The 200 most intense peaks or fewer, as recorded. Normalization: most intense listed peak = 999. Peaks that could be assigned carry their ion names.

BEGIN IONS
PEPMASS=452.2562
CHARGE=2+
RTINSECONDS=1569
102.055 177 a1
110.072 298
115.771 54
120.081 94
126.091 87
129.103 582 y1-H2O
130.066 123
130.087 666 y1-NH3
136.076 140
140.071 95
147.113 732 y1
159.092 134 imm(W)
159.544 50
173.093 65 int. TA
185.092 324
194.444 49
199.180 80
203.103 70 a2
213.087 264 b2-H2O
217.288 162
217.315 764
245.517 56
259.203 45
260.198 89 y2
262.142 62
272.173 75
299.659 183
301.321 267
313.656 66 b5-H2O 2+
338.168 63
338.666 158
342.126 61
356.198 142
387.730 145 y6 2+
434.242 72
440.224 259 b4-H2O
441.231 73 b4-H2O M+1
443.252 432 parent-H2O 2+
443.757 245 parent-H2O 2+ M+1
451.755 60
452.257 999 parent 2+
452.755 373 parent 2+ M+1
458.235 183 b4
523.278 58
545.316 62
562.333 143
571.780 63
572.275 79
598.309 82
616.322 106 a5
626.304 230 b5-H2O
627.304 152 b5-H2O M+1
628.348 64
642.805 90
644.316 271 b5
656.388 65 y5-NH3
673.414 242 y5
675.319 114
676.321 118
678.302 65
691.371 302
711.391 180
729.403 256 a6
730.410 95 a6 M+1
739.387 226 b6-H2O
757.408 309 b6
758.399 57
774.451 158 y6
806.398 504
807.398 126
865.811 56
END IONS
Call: ETARWIK, tentative; alternatively ETARWLK, tentative
The sequence fits with Ile and with Leu.

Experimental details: Sample origin: Mus musculus. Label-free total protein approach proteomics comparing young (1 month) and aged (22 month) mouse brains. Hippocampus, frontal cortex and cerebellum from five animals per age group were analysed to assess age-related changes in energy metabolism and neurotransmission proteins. Sample conditions: strain: C57BL/10J; extract: SDS lysate, MED FASP LysC and trypsin digest. Proteins were digested with trypsin. The spectra come from Q Exactive HF, and fragmentation was by HCD.